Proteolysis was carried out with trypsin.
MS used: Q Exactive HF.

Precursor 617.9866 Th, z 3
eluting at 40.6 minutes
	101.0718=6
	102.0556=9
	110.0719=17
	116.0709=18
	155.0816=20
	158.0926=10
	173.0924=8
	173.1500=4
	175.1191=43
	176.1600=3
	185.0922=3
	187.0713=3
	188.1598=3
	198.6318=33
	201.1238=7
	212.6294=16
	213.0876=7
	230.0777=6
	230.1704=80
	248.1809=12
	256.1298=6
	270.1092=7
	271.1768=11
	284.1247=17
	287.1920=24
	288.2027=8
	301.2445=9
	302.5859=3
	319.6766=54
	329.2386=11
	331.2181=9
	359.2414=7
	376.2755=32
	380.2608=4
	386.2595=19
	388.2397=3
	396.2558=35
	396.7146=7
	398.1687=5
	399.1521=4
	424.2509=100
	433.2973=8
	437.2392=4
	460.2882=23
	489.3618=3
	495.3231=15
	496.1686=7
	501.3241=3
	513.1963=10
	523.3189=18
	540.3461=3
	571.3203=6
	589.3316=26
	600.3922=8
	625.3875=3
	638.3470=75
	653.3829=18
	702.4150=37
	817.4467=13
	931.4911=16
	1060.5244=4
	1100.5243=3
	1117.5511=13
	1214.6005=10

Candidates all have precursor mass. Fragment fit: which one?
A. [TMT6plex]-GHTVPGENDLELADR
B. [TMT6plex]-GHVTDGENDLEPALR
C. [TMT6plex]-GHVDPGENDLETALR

C ([TMT6plex]-GHVDPGENDLETALR). b and y ions with a match: 4 for A, 7 for B and 18 for C.

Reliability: 99%
Interpreted peaks: {"102.0556": "immonium E", "110.0719": "immonium H", "155.0816": "int PG", "158.0926": "y1-NH3", "173.0924": "int TA", "175.1191": "y1", "185.0922": "int DP-CO", "187.0713": "int GE", "212.6294": "b2++", "213.0876": "int DP", "230.0777": "int ND", "230.1704": "intact tag", "270.1092": "int DPG", "271.1768": "y2-NH3", "284.1247": "int PGE", "287.1920": "b1", "288.2027": "y2", "319.6766": "b4++", "359.2414": "y3", "396.2558": "a2", "396.7146": "b6++", "398.1687": "int PGEN", "399.1521": "int DPGE", "424.2509": "b2", "460.2882": "y4", "495.3231": "a3", "513.1963": "int PGEND", "523.3189": "b3", "571.3203": "y5-H2O", "589.3316": "y5", "638.3470": "b4", "702.4150": "y6", "817.4467": "y7", "931.4911": "y8", "1060.5244": "y9", "1100.5243": "y10-NH3", "1117.5511": "y10", "1214.6005": "y11"}